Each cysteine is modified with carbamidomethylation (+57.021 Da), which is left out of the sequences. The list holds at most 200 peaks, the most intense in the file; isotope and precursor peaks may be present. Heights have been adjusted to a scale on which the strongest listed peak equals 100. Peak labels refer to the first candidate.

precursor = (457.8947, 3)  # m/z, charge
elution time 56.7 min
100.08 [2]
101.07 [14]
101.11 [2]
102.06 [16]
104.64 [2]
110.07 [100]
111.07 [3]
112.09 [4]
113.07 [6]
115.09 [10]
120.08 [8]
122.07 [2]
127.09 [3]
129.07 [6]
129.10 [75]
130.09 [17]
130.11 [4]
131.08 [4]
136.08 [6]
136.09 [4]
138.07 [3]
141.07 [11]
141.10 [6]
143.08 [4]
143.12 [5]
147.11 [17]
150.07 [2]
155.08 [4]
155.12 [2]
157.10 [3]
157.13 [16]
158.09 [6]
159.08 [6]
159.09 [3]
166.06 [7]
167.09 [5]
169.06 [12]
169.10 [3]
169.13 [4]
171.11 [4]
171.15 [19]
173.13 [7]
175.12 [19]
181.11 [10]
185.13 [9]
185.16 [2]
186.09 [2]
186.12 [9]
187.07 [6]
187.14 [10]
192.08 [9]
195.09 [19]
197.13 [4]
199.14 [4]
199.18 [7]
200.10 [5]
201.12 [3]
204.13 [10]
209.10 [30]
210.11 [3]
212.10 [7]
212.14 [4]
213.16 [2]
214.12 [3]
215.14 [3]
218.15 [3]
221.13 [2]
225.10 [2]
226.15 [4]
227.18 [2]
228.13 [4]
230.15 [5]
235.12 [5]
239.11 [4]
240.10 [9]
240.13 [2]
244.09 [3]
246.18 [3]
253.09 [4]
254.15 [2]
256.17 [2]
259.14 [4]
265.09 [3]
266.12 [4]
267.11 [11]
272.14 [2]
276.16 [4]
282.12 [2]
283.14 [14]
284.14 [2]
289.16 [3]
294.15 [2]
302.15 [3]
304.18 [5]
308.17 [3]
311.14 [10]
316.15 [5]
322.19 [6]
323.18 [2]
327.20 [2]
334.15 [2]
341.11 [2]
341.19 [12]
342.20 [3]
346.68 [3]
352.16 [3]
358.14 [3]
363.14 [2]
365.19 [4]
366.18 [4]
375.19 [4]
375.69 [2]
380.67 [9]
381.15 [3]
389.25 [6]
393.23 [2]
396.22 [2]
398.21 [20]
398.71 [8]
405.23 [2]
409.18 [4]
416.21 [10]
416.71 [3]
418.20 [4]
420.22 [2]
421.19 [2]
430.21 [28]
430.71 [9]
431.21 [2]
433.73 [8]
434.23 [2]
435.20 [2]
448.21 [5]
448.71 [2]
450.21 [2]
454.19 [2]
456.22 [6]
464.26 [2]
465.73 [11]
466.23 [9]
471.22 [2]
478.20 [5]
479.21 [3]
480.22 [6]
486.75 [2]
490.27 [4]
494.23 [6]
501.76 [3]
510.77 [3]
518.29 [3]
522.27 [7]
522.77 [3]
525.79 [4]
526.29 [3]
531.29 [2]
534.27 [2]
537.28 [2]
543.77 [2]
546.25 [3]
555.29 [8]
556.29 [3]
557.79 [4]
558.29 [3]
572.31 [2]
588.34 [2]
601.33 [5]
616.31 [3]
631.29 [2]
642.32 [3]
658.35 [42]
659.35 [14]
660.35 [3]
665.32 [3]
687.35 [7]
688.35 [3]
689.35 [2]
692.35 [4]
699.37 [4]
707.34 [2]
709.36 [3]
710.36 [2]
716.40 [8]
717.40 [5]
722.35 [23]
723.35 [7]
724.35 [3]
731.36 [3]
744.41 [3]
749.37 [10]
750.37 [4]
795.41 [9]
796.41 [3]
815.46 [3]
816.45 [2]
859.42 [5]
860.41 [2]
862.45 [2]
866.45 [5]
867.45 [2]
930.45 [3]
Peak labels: 175.12 is y1, 276.16 is y2, 389.25 is y3, 518.29 is y4, 722.35 is y6, 859.42 is y7, 430.21 is y7++, 930.45 is y8, 465.73 is y8++, 522.27 is y9++, 557.79 is y10++, 187.07 is b2, 707.34 is b8, 158.09 is y1-NH3, 259.14 is y2-NH3, 186.12 is y3-H2O++, 601.33 is y5-CH4SO, 658.35 is y6-CH4SO, 795.41 is y7-CH4SO, 398.21 is y7-CH4SO++, 866.45 is y8-CH4SO, 433.73 is y8-CH4SO++, 490.27 is y9-CH4SO++, 525.79 is y10-CH4SO++, 169.06 is b2-H2O, 240.10 is b3-H2O, 311.14 is b4-H2O, 102.06 is a1, 159.08 is a2, 200.10 is internal-GAA, 256.17 is internal-AAI, 266.12 is internal-AHG, 322.19 is internal-IAH, 327.20 is internal-AAIA, 393.23 is internal-AIAH, 110.07 is immonium H, 112.09 is immonium R-NH3, 111.07 is immonium H 13C, 398.71 is y7-CH4SO++ 13C, 430.71 is y7++ 13C, 431.21 is y7++ 13C2, 434.23 is y8-CH4SO++ 13C, 522.77 is y9++ 13C, 526.29 is y10-CH4SO++ 13C, 558.29 is y10++ 13C, 659.35 is y6-CH4SO 13C, 660.35 is y6-CH4SO 13C2, 723.35 is y6 13C, 724.35 is y6 13C2, 796.41 is y7-CH4SO 13C, 867.45 is y8-CH4SO 13C
Likeliest peptide: EGAAIAHGM[+15.9949]ELTR (secure, 99%)
Modifications: oxidation on M9
Chemical formula: C56H94N18O20S
Mass error: +0.7 ppm
Backbone bonds with an ion: 11 of 12
Taxon: Bordetella bronchiseptica
Measured neutral mass: 1370.662 Da
Residues the ladder does not order: E1-G2

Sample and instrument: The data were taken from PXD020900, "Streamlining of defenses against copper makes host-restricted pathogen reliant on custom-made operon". Origin (species): Bordetella bronchiseptica. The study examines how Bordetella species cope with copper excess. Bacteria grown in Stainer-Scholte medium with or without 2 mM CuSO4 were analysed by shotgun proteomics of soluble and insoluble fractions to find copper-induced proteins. The peptides result from digestion with trypsin. Spectrometer: Q Exactive.